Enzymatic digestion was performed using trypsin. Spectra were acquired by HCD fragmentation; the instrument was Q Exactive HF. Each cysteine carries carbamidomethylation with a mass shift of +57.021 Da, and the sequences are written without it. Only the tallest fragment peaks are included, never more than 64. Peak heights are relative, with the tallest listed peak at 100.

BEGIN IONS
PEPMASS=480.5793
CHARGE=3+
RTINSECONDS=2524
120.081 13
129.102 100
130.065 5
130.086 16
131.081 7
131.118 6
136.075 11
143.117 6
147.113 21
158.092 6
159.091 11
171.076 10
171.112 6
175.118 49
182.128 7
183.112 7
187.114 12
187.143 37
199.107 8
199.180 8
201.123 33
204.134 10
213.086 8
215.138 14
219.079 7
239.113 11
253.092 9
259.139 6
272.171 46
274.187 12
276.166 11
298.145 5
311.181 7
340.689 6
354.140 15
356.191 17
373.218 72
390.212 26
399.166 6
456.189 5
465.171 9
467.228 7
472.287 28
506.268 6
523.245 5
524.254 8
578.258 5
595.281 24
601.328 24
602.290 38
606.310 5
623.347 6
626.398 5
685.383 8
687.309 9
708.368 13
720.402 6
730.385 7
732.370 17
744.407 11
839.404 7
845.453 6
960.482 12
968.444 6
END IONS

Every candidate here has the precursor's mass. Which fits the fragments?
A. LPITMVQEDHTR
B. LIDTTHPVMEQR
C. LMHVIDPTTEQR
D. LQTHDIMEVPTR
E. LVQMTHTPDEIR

LQTHDIMEVPTR, option D. How many b and y ions match? 2 for A, 1 for B, 1 for C, 14 for D and 2 for E.

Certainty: almost certain
Ion assignments: 175.118 = y1 | 276.166 = y2 | 373.218 = y3 | 187.114 = y3^2 | 472.287 = y4 | 601.328 = y5 | 732.370 = y6 | 845.453 = y7 | 960.482 = y8 | 595.281 = b5 | 298.145 = b5^2 | 708.368 = b6 | 839.404 = b7 | 968.444 = b8 | 158.092 = y1-NH3 | 259.139 = y2-NH3 | 356.191 = y3-NH3 | 578.258 = b5-NH3 | 354.140 = internal THD